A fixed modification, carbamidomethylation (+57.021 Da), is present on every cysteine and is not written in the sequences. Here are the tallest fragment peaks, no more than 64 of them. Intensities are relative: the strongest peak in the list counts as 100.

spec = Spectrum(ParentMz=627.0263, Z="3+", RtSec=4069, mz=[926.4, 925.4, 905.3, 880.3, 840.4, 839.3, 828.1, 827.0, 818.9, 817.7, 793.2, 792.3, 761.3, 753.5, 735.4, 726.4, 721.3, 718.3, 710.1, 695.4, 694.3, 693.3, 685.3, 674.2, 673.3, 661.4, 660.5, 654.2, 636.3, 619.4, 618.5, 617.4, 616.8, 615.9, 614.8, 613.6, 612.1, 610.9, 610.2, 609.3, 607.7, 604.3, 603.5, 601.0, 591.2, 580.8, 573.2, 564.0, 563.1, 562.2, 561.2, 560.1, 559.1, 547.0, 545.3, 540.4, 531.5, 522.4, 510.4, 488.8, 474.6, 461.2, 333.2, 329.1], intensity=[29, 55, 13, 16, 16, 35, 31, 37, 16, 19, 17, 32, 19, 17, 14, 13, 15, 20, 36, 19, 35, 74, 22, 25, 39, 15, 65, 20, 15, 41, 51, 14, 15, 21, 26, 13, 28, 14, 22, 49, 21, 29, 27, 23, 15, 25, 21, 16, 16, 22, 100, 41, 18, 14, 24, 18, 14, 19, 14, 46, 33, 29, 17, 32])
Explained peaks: [(333.2, "y3 +SAR"), (461.2, "y4 +Q"), (560.1, "y5 +V"), (673.3, "y6 +I"), (685.3, "y12++"), (827.0, "y15++ +VAI"), (510.4, "b5"), (660.5, "b12++"), (710.1, "b13++ +V"), (735.4, "b7-H2O")]
Shortlist: {"IIVAIENPQDIIVQSAR": 0.90}
Modifications: none; Monoisotopic mass: 1878.0575 Da; Matched intensity: 18%; Bonds covered: 6 of 16; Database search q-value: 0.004; Measured neutral mass: 1878.057 Da; Residues the ladder does not order: V3-I5, E6-I11, S15-R17

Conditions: Proteolysis was carried out with trypsin. Fragmentation by CID. Fragment m/z values are accurate only to about 0.5.